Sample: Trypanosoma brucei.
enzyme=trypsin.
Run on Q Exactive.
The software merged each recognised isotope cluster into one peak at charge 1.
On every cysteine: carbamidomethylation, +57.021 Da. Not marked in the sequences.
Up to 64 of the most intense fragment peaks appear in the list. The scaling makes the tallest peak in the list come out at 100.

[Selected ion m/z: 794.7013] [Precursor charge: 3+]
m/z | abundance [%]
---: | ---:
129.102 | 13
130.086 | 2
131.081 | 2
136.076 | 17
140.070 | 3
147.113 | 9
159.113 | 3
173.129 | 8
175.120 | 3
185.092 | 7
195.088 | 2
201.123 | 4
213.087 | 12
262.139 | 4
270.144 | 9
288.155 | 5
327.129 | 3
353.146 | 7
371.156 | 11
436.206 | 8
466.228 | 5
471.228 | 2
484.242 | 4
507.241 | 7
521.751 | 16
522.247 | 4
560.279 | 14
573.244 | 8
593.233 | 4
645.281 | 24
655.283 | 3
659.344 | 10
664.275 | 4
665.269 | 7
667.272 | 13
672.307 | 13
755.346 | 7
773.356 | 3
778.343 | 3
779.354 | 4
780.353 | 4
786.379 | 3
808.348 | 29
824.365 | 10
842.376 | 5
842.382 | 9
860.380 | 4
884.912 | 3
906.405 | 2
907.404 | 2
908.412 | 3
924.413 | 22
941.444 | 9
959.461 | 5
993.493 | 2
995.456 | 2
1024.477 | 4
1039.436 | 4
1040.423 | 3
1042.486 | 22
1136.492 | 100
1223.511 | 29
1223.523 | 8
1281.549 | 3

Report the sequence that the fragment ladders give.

The precursor at m/z 794.7013, charge 3+, has a neutral mass of 2381.082 Da.

y series (read from the C-terminus; start 19.018, water plus a proton):
y1 147.113: +128.095 = K
y2 262.139: +115.026 = D
y4 436.206: +174.067 = a mass that would fit S + S
y5 507.241: +71.035 = A
y6 667.272: +160.031 = C(+57.02)
y7 780.353: +113.081 = L/I
y9 924.413: +144.060 = maybe G + S; order not shown
y10 1039.436: +115.023 = D
y11 1136.492: +97.056 = P
y12 1223.523: +87.031 = S
From the final y ion to the full peptide (MH+): 1158.57 = a gap (residues unknown)

b series, N-terminal residue first, counted from a proton (1.007):
b2 195.088: +194.081 = maybe G + H; order not shown
b? 573.244: +378.156 = a gap (residues unknown)
b? 672.307: +99.063 = V
b? 773.356: +101.049 = T
b? 860.380: +87.024 = S
b? 959.461: +99.081 = V

Across the two ladders, b 959.461 to the complement of y 1223.523: 200.11 = maybe L/I + S, or T + V; order not shown

Partial sequence: [194.081][378.156]VTSV[200.11]SPD[144.060]LCA[174.067]DK. L = Leu or Ile.

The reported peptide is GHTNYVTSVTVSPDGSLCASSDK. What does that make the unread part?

194.081 = GH (calculated 194.080)
378.156 = TNY (calculated 378.154)
200.11 = TV (calculated 200.116)
144.060 = GS (calculated 144.053)
174.067 = SS (calculated 174.064)
The peptide's calculated mass is 2381.081 Da.

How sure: very strong
Fragment annotation: 129.102 y1-H2O, 130.086 y1-NH3, 136.076 imm(Y), 147.113 y1, 173.129 internal-VT-CO, 185.092 internal-SP, 195.088 b2, 201.123 internal-VT, 213.087 internal-PD, 262.139 y2, 270.144 internal-VTS-H2O, 288.155 internal-VTS, 436.206 y4, 471.228 b9-H2O++, 507.241 y5, 521.751 b10-H2O++, 522.247 b10-NH3++, 573.244 b5, 655.283 b6-NH3, 667.272 y6, 672.307 b6, 755.346 b7-H2O, 773.356 b7, 780.353 y7, 842.376 b8-H2O, 860.380 b8, 906.405 y9-H2O, 907.404 y9-H2O isotope, 924.413 y9, 941.444 b9-H2O, 959.461 b9, 1039.436 y10, 1042.486 b10-H2O, 1136.492 y11, 1223.523 y12